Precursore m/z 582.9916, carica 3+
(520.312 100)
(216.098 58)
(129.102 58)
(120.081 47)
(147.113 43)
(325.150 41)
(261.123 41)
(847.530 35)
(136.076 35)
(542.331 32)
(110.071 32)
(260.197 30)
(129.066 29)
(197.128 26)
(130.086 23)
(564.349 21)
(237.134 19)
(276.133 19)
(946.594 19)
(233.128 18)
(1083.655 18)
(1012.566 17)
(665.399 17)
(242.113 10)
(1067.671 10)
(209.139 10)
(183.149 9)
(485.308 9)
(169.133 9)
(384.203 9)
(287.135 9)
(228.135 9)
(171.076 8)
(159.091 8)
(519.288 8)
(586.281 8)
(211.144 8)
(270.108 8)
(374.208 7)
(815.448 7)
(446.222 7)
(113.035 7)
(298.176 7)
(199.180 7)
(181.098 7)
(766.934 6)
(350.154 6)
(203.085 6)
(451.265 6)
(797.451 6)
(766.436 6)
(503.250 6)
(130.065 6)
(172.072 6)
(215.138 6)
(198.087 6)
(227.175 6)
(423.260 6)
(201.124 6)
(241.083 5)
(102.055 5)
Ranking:
#1 TNAMFVHVTLIPYIK (near certain, 99%)
Elemental formula: C83H131N19O20S; Calculated mass: 1745.9538 Da; Backbone bonds with an ion: 10 of 14; From protein: CTP synthase (pyrG, B9L7R9); Residues: 166-180; Order not shown by the fragments: T1-N2, F5-V6, T9-I11
Peak annotations: 110.07: Imm-H, 120.08: Imm-F, 129.10: y1-H2O, 130.09: y1-NH3, 136.08: Imm-Y, 147.11: y1, 183.15: IP-CO internal, 197.13: TL-H2O internal, 198.09: b2-H2O, 199.18: LI-CO internal, 201.12: VT internal, 203.09: AM internal, 209.14: VH-CO internal, 211.14: IP internal, 215.14: TL internal, 216.10: b2, 227.18: LI internal, 233.13: PY-CO internal, 237.13: VH internal, 260.20: y2, 261.12: PY internal, 270.11: b3-NH3, 287.14: b3, 350.15: AMF internal, 374.21: IPY internal, 384.20: FVH internal, 423.26: y3, 451.27: HVTL internal, 520.31: y4, 542.33: y9++, 665.40: y11++, 766.44: y13++, 766.93: y13++ 13C, 847.53: y7, 946.59: y8, 1083.66: y9

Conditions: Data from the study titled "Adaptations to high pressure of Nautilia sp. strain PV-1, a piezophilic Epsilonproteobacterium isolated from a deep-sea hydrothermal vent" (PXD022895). Organism: Nautilia sp. PV-1. Cells lysed in Laemmli buffer with sonication and urea, SDS-PAGE gel bands trypsin-digested, peptides desalted on a precolumn and separated on a 75 µm nano column; label-free spectral counting on Q Exactive HF with nanoelectrospray. The proteins underwent trypsin digestion. MS instrument: Q Exactive HF.